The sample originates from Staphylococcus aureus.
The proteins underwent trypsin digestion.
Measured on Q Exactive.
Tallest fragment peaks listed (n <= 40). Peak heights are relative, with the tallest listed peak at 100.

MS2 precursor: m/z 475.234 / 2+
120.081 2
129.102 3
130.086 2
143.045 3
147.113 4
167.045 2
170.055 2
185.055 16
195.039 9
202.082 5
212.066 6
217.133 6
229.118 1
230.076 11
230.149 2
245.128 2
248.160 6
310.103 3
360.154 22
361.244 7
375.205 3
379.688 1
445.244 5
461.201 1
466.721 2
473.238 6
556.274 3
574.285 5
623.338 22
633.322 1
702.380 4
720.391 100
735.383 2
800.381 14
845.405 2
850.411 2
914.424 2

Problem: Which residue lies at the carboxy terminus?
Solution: Lysine, written K.

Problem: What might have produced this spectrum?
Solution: DNPFDLTK (prob. 99%)

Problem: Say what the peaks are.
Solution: immonium F (120.081) | y(1)-H2O+ (129.102) | y(1)-NH3+ (130.086) | y(1)+ (147.113) | a(2)+ (202.082) | b(2)-H2O+ (212.066) | int PF-CO (217.133) | int DL (229.118) | b(2)+ (230.076) | y(2)-H2O+ (230.149) | int PF (245.128) | y(2)+ (248.160) | b(3)-NH3+ (310.103) | int PFD (360.154) | y(3)+ (361.244) | p-NH3++ (466.721) | int PFDL (473.238) | int PFDLT (574.285) | y(5)+ (623.338) | y(6)-H2O+ (702.380) | y(6)+ (720.391)

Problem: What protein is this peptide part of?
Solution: Catalase-like protein (katB, Q9L4S2), residues 275 to 282 (shared; other genes: 15).

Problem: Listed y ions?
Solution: y1, y2, y3, y5 and y6.

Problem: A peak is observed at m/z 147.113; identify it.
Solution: Ion: y(1)+. m/z: 147.113. Corresponds to the last residue (K), charge 1+.

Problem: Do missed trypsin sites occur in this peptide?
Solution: Missed sites: 0.